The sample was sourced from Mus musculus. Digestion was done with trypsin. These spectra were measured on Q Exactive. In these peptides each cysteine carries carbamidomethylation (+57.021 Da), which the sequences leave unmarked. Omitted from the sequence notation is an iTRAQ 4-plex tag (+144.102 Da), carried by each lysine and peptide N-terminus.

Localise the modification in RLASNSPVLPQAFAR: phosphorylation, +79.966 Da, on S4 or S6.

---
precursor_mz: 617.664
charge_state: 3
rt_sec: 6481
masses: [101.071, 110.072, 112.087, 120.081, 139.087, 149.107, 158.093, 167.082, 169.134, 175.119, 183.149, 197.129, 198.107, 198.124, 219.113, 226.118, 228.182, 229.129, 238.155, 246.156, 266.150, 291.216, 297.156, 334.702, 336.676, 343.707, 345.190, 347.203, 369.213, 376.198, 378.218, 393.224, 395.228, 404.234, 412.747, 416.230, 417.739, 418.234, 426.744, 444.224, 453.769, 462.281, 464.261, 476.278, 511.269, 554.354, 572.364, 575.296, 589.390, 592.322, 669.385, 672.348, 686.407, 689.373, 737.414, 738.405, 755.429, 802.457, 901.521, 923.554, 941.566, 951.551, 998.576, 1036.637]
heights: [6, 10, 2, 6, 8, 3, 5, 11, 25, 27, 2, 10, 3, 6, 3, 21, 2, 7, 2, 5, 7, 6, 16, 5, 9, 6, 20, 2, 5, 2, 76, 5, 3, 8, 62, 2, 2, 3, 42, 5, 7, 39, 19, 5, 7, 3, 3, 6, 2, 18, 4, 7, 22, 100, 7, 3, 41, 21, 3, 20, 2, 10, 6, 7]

Site = S6; peptide = RLASNS(+79.97)PVLPQAFAR. b(5)++ at 343.707, b(4)+ at 572.364 and b(5)+ at 686.407 can be matched with the modification on S6, but not with it on S4.

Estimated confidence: confident, 99%
Annotation: immonium Q 101.071, immonium R-NH3 112.087, immonium F 120.081, y(1)-NH3+ 158.093, int PV-CO 169.134, y(1)+ 175.119, int PV 197.129, int PQ-CO 198.124, int AF 219.113, int PQ 226.118, y(2)-NH3+ 229.129, y(2)+ 246.156, int PQA 297.156, b(5)-H2O++ 334.702, y(6)-NH3++ 336.676, b(5)++ 343.707, y(6)++ 345.190, y(3)-NH3+ 376.198, b(6)-H3PO4++ 378.218, y(3)+ 393.224, b(7)-H3PO4++ 426.744, int PQAF 444.224, y(4)+ 464.261, b(8)-H3PO4++ 476.278, b(4)-H2O+ 554.354, b(4)+ 572.364, y(5)-NH3+ 575.296, y(5)+ 592.322, b(5)-NH3+ 669.385, y(6)-NH3+ 672.348, b(5)+ 686.407, y(6)+ 689.373, b(6)-H3PO4+ 755.429, y(7)+ 802.457, y(8)+ 901.521, b(8)-H3PO4+ 951.551, y(9)+ 998.576